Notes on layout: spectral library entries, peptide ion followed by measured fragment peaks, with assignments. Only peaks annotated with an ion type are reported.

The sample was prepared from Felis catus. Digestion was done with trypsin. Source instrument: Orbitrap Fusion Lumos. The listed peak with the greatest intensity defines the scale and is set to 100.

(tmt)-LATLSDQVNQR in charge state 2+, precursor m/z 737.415
101.070	6	immonium Q
175.118	40	y1
230.170	100	tag ion
315.259	26	a1
343.255	36	b1
414.291	19	b2
515.338	15	b3
628.420	22	b4
644.348	64	y5
728.411	20	parent-H2O²⁺
728.900	13	parent-NH3²⁺
830.482	44	b6
958.543	30	b7
959.484	15	y8
1060.537	18	y9
1131.577	43	y10
Match probability: 0.99

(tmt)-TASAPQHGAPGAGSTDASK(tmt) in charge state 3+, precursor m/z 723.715
110.070	28	immonium H
155.080	4	internal-PG
167.092	2	internal-HG-CO
195.086	11	internal-HG
226.117	8	internal-PQ
230.169	12	tag ion
266.124	5	internal-QH
283.139	3	internal-GAPG
303.225	2	a1
331.217	3	b1
370.171	2	internal-PGAGS
376.274	10	y1
402.253	4	b2
453.238	4	b7-NH3²⁺
461.749	38	b7²⁺
463.306	13	y2
481.254	6	b8-H2O²⁺
481.746	5	b8-NH3²⁺
489.286	10	b3
490.260	100	b8²⁺
491.236	3	internal-PQHGA
516.773	5	b9-H2O²⁺
517.263	3	b9-NH3²⁺
525.779	55	b9²⁺
532.327	6	a4
534.343	26	y3
542.312	5	b4-H2O
551.291	3	y10-H2O²⁺
560.289	20	y10²⁺
560.324	34	b4
595.814	4	y11²⁺
602.815	7	b11²⁺
649.370	10	y4
657.372	4	b5
666.847	3	b13²⁺
683.847	2	y13-H2O²⁺
692.852	6	y13²⁺
717.711	5	parent-H2O³⁺
750.417	14	y5
757.438	15	a6
785.433	67	b6
805.409	6	y15²⁺
818.395	4	b16²⁺
837.449	10	y6
894.472	29	y7
922.492	5	b7
965.503	6	y8
979.512	12	b8
1022.535	18	y9
1050.550	17	b9
1101.573	7	y10-H2O
1119.581	100	y10
1190.620	9	y11
1247.641	16	y12
Match probability: 0.99